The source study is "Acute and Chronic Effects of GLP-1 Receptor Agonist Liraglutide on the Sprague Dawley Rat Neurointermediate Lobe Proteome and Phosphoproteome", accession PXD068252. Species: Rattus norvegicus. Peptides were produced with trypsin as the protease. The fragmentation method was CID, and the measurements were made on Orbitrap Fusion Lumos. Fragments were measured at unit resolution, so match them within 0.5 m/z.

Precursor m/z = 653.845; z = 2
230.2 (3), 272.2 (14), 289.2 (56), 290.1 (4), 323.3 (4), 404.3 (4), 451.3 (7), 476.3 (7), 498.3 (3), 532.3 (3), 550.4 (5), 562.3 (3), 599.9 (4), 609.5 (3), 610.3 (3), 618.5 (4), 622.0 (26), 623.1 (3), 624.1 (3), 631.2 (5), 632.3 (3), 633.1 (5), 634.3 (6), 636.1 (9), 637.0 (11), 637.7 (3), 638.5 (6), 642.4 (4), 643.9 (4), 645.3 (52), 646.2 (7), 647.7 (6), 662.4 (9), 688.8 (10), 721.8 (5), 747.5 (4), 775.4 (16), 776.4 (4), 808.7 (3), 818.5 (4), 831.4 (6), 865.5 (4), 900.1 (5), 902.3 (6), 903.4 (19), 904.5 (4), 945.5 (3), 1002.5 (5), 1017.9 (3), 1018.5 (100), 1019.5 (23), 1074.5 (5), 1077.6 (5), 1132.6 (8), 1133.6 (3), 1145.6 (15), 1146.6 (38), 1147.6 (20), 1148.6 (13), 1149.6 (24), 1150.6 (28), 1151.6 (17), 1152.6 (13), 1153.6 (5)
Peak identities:
ion	m/z
y2	289.2
y3	404.3
y4	532.3
y5^2	323.3
y6	831.4
y7	945.5
b2	476.3
b3	662.4
b4	775.4
b5	903.4
b6	1018.5
b7	1132.6
y2-17	272.2
a4	747.5
b4 M+1	776.4
b5 M+1	904.5
b6 M+1	1019.5
b7 M+1	1133.6
Leading candidate: [+304.2071]-GNWLQDNR [99%]
Modifications: a TMTpro tag on the N-terminus
Calculated mass: 1305.6750 Da
Explained intensity: 41%
Cleavages seen: 7 of 7
Protein: RNA guanine-7 methyltransferase activating subunit (Ramac, D4AD33)
Measured neutral mass: 1305.675 Da